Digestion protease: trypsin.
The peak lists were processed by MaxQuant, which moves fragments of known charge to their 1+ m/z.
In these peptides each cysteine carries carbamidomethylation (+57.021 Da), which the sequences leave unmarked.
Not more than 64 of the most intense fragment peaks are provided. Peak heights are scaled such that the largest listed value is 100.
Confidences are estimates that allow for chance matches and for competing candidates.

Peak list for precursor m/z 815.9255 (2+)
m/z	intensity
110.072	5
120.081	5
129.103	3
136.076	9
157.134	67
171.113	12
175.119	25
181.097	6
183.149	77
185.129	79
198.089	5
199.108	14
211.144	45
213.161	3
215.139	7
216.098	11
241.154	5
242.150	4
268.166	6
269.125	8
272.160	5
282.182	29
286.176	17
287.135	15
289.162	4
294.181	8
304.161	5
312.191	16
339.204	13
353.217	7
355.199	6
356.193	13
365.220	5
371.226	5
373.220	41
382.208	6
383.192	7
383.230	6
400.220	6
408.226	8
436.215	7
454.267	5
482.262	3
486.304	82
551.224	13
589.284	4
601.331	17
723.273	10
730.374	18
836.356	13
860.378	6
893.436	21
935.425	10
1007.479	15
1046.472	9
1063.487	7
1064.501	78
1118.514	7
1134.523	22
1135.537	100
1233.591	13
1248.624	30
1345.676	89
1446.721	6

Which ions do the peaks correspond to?
1135.537: y10 | 1345.676: y12 | 486.304: y4 | 185.129: b2 | 1064.501: y9 | 183.149: int PL-CO | 157.134: a2 | 211.144: int PL | 373.220: y3 | 1248.624: y11 | 282.182: int PLA | 175.119: y1 | 893.436: y7 | 730.374: y6 | 286.176: b3 | 601.331: y5 | 312.191: int ITP | 1007.479: y8 | 199.108: int TP | 356.193: y3-NH3 | 339.204: int PLAG | 171.113: int TP-CO | 136.076: immonium Y | 294.181: int ITP-H2O | 215.139: int IT | 1118.514: y10-NH3 | 1446.721: y13 | 268.166: b3-H2O | 383.230: b4 | 181.097: int TP-H2O | 365.220: b4-H2O | 242.150: int LAG

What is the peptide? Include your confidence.
AITPLAGNYEDLPTR - 99%

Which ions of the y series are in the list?
y1, y3, y4, y5, y6, y7, y8, y9, y10, y11, y12 and y13.

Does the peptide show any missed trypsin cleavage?
No site was missed.